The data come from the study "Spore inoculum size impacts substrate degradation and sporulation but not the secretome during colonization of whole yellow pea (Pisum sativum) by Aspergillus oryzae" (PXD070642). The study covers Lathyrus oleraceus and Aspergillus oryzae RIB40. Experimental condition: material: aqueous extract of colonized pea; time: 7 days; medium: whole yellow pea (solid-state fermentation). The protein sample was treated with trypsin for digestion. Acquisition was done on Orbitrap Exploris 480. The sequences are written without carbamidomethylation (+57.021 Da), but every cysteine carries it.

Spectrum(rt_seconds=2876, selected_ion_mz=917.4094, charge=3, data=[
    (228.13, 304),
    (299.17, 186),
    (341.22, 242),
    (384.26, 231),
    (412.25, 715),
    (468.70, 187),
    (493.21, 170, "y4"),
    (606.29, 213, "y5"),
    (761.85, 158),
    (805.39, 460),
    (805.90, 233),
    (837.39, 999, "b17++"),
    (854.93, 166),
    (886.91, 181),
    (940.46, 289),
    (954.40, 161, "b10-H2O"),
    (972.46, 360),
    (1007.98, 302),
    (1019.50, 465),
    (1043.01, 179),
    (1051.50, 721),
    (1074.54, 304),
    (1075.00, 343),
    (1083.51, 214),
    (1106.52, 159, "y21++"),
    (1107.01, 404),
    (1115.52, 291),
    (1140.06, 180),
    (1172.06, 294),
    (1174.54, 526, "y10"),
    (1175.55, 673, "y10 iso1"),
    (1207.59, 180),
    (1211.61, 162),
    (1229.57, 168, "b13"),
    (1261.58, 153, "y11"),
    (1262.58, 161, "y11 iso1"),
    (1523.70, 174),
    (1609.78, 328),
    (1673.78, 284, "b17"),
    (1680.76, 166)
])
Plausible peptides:
  HCIGAATSSSVTGPYSPEQDVLACDK | fairly confident
Calculated mass: 2749.2323 Da
Matched intensity: 30%
Bond coverage: 7 of 25
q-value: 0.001
Observed mass: 2749.206 Da